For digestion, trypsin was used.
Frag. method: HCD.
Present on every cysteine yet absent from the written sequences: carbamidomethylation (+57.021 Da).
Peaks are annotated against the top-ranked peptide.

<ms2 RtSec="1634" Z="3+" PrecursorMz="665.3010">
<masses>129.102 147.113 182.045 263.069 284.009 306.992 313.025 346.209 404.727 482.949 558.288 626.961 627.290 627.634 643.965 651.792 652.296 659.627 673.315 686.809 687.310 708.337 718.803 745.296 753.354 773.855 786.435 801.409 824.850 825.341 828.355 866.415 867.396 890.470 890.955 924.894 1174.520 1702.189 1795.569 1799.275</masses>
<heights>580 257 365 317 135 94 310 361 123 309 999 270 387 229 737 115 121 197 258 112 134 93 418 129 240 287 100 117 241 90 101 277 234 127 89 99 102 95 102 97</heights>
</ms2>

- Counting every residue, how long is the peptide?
  The peptide is 18 residues long.

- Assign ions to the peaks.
  y5+: 558.288
precursor-CH4SO+++: 643.965
y1-H2O+: 129.102
b13++: 718.803
y17+++ 13C: 627.290
y3+: 346.209
b2+: 263.069
y14++: 773.855
y16++: 866.415
y17+++: 626.961
y6+: 673.315
y1+: 147.113
b15++: 824.850
precursor-NH3+++: 659.627
y12++ 13C: 652.296
y7+: 801.409
y12++: 651.792
y13++: 708.337

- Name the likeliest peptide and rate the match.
  DM[Oxidation]GKMLGGEEEKDPDAQK
Certainty: 99%